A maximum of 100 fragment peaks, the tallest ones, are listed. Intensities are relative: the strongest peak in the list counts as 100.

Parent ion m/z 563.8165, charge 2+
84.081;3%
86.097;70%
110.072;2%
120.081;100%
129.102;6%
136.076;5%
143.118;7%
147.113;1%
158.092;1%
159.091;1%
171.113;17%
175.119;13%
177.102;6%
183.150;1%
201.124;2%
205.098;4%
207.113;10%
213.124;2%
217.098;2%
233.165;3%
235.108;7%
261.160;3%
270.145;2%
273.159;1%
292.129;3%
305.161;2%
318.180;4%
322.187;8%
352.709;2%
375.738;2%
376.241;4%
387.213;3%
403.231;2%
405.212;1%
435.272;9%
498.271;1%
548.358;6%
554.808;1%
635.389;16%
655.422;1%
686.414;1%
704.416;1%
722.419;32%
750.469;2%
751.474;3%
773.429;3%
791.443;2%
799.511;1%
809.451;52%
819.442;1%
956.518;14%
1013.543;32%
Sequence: LGFSSSLLFR
Match confidence: confident
Mods: none; Theoretical neutral mass: 1125.6182 Da; Precursor error: +0.2 ppm; Intensity explained: 90%; Bond coverage: 9 of 9
Ion assignments:
F immonium	120.081
L/I immonium	86.097
y7	809.451
y9	1013.543
y6	722.419
b2	171.113
y5	635.389
y8	956.518
y1	175.119
int FS-CO	207.113
y3	435.272
y2	322.187
a2	143.118
int FS	235.108
y4	548.358
int GF-CO	177.102
b3	318.180
int GF	205.098
int LF-CO	233.165
int LF	261.160
int GFS	292.129
y6-H2O(2+)	352.709
int SL	201.124
y7-H2O	791.443
y2-NH3	305.161
int FS-H2O	217.098
precursor-H2O(2+)	554.808
y6-H2O	704.416
y9-H2O(2+)	498.271
y1-NH3	158.092
b4	405.212

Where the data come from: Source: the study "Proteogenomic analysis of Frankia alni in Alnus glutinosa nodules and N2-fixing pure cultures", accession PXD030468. Conditions of this sample: organism: Frankia alni; strain: ACN14a. The digestion used trypsin. Spectra from Q Exactive HF.